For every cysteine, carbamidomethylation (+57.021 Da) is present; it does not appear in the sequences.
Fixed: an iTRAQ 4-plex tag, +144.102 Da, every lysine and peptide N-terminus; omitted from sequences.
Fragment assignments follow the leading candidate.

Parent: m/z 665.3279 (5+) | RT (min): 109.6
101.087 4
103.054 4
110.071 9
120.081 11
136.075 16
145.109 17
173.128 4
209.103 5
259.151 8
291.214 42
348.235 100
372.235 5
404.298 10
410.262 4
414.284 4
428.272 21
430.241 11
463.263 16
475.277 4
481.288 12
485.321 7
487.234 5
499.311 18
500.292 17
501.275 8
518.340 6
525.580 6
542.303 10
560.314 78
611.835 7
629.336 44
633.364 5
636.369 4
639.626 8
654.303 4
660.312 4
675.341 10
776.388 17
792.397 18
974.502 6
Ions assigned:
291.21	y1 +K
428.27	y2 +H
499.31	y3 +A
636.37	y4 +H
611.84	y10^2
430.24	b3 +VAD
501.28	b4 +A
410.26	y2-H2O
110.07	imm H
145.11	intact tag
Proposed peptide: VADALTNAVAHVDDMPNALSALSDLHAHK, carrying a calcium ion in place of two protons (+37.947 Da) at an undetermined site
Match confidence: possible
Neutral mass: 3321.603 Da

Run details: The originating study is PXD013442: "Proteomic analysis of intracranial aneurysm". This sample is of Homo sapiens origin. Sample details: material: brain vessel tissue; groups in itraq mix: control and three intracranial aneurysm subgroups (pooled). Cleavage enzyme: trypsin. Mass spectrometer LTQ Orbitrap, fragmentation HCD.